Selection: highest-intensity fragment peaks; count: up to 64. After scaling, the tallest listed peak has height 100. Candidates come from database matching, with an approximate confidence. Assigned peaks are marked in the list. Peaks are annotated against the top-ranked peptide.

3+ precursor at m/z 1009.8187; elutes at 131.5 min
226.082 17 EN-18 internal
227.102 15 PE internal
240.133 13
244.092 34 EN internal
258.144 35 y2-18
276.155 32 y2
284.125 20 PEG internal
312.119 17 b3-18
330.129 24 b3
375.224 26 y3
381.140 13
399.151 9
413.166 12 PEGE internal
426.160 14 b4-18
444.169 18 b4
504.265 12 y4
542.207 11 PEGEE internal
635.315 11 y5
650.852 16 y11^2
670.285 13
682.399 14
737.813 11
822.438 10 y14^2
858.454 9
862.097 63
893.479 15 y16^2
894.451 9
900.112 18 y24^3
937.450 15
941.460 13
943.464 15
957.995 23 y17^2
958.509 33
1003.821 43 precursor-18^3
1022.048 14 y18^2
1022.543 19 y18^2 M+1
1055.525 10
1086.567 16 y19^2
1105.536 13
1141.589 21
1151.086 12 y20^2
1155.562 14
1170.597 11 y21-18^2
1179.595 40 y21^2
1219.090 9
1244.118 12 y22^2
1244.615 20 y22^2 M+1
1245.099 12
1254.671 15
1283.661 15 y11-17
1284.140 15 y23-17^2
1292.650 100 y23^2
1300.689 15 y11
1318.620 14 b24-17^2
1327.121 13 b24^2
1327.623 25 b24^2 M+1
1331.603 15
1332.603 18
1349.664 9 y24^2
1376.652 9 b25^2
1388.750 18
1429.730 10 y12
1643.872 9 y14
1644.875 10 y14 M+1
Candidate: EAENPEGEEKEAATLEGERPLLMEVEK
How sure: secure, 99%
Mods: none
Molecular formula: C127H207N33O50S
Calculated monoisotopic mass: 3026.4390 Da
Error: -1.6 ppm
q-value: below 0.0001
Order taken from the database: E1-E3, T14-L15, G17-L22, E26-K27

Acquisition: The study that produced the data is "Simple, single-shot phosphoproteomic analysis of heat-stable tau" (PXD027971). Species in the dataset: Macaca mulatta and Rattus norvegicus. Sample conditions: material: dorsolateral prefrontal cortex; time: 25.3 years of age; age group: aged; extract: heat-stable fraction, total lysate (unenriched). Digestion was done with trypsin. Instrument = Q Exactive.